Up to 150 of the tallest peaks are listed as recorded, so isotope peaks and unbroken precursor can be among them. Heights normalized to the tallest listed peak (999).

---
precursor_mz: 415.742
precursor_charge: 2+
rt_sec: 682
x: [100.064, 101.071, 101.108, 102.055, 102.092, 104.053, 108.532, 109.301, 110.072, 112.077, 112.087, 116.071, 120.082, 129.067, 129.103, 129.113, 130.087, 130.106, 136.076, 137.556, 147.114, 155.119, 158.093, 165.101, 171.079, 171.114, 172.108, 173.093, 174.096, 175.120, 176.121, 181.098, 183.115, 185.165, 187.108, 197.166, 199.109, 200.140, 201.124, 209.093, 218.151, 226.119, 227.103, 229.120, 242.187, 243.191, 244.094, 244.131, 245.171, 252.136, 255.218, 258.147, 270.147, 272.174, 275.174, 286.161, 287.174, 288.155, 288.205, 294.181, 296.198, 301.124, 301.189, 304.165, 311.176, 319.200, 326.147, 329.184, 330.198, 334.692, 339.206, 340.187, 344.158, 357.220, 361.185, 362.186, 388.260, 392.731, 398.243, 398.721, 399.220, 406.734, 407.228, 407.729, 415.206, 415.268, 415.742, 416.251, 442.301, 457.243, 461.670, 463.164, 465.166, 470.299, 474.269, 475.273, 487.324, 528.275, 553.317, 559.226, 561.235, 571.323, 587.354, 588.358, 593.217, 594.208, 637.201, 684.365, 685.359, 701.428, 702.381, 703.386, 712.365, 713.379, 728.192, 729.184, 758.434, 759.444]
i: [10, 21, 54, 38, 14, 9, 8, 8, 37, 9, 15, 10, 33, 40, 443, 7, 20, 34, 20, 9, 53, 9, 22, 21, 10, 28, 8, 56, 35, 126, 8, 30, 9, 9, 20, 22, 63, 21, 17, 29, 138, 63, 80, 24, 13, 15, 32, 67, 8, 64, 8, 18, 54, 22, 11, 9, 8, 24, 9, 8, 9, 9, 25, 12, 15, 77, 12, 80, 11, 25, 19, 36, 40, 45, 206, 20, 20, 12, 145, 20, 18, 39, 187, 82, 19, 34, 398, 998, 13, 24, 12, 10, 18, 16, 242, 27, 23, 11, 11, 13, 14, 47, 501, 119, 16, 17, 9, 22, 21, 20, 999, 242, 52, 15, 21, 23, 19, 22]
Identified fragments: 175.120 [y1], 304.165 [y2], 361.185 [y3], 474.269 [y4], 587.354 [y5], 294.181 [y5++], 702.381 [y6], 244.131 [b2], 470.299 [b4], 158.093 [y1-NH3], 344.158 [y3-NH3], 457.243 [y4-NH3], 684.365 [y6-H2O], 685.359 [y6-NH3], 226.119 [b2-H2O], 227.103 [b2-NH3], 339.206 [b3-H2O], 340.187 [b3-NH3], 101.108 [a1], 442.301 [a4], 406.734 [precursor-H2O++], 407.228 [precursor-NH3++], 415.742 [precursor++], 171.114 [LG internal], 201.124 [DL-CO internal], 229.120 [DL internal], 102.055 [imm E], 112.087 [imm R-NH3], 129.113 [imm R], 176.121 [y1 13C], 362.186 [y3 13C], 407.729 [precursor-NH3++ 13C], 475.273 [y4 13C], 588.358 [y5 13C], 703.386 [y6 13C]
Likeliest peptide: KDLLGER
Probability: 98%
Monoisotopic mass: 829.4658 Da; Precursor neutral mass: 829.469 Da

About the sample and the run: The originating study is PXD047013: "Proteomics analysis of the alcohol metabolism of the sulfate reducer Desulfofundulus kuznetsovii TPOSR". Sample: Desulfofundulus sp. TPOSR. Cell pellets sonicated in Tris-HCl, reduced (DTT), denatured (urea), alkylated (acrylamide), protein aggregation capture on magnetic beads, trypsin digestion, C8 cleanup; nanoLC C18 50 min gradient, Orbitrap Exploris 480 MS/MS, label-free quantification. The sample: strain: TPOSR (DSM 110707); genome: GCF_011393055.1; material: cells; treatment: methanol (20 mM) as electron donor; time: mid-exponential phase. Digested with trypsin. The fragmentation method was HCD, and the measurements were made on Orbitrap Exploris 480.